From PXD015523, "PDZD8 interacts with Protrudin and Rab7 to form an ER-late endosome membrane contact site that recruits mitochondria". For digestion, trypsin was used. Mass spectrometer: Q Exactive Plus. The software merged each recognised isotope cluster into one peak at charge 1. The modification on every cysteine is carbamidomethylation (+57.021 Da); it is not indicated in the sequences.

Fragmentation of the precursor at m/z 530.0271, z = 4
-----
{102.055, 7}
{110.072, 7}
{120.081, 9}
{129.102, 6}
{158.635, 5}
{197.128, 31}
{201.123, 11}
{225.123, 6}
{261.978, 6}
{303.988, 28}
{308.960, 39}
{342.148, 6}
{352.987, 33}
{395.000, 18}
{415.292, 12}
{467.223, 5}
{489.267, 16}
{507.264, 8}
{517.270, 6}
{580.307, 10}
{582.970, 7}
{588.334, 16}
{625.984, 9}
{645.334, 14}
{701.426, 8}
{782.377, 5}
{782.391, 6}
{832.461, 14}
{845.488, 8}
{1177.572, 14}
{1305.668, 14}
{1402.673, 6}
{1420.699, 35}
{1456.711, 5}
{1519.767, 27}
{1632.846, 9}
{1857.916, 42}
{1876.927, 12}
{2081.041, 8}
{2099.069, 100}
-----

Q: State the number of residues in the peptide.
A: Length: 17 residues.

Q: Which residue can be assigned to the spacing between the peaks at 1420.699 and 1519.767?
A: The separation is 99.068, consistent with valine (V) at residue mass 99.068.

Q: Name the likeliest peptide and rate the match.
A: QIENIVDKTFFHQENVR
Assignment confidence: very high
Alternatives: none in contention

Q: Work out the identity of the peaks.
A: y4 at 517.270 | y5 at 645.334 | y6 at 782.391 | y9 at 1177.572 | y10 at 1305.668 | y11 at 1420.699 | y12 at 1519.767 | y12+++ at 507.264 | y13 at 1632.846 | y14+++ at 582.970 | y15+++ at 625.984 | y11-H2O at 1402.673 | y15-H2O at 1857.916 | b2-NH3 at 225.123 | b4-H2O at 467.223 | b5-H2O at 580.307 | imm E at 102.055 | imm H at 110.072 | imm F at 120.081

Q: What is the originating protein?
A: Large subunit GTPase 1 homolog (LSG1, Q9H089), residues 587 to 603.

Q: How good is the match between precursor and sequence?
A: Taking 530.0248 as the calculated m/z, the error equals +4.3 ppm.

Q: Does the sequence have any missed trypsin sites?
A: 1 altogether: after K8.